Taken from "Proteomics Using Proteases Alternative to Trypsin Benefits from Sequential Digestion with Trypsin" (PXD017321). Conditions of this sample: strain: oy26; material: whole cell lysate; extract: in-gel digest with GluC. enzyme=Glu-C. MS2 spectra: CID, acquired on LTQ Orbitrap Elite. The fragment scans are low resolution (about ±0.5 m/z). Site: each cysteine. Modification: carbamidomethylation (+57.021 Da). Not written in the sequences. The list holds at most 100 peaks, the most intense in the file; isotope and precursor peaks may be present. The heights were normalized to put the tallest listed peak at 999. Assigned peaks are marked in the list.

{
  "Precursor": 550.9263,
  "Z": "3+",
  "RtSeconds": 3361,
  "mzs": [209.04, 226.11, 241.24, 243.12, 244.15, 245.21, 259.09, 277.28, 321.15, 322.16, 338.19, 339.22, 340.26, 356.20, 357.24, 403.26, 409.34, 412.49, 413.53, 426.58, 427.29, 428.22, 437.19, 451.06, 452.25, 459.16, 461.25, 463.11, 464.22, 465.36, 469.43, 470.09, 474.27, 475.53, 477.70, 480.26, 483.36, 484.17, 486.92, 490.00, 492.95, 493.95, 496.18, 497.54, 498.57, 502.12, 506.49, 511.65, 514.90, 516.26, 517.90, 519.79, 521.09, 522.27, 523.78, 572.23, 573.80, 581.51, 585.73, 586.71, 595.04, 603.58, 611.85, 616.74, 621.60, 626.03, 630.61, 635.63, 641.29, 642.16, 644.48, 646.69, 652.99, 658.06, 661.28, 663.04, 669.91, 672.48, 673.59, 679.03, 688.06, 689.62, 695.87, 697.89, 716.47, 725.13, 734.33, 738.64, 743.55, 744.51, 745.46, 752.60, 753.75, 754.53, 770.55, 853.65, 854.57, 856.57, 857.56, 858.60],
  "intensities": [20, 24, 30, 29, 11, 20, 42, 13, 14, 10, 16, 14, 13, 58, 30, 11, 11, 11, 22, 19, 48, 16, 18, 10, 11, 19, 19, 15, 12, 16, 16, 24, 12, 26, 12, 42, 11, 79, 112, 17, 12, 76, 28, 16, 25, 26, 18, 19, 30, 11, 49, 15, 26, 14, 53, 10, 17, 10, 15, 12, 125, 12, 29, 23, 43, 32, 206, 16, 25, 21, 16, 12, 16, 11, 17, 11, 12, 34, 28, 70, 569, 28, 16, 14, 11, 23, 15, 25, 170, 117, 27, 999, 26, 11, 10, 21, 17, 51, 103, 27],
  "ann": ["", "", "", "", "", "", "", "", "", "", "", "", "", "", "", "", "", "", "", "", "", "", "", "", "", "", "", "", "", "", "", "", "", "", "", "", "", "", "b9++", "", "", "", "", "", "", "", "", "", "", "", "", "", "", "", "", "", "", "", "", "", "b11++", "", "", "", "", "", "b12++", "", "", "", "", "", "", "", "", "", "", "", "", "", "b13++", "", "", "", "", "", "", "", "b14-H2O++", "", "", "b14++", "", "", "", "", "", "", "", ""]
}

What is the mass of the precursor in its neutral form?
Applying (m/z − 1.00728) × 3 yields 1649.757 Da.

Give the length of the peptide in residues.
The peptide has 15 residues.

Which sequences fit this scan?
1) AMDKASRVISEADEE (99%)

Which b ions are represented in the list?
b9, b11, b12, b13 and b14.

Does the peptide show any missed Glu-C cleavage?
Number missed: 2, directly after E11 and E14.

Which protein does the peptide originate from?
Elongation factor 3 (tef3, O94489), residues 774 to 788.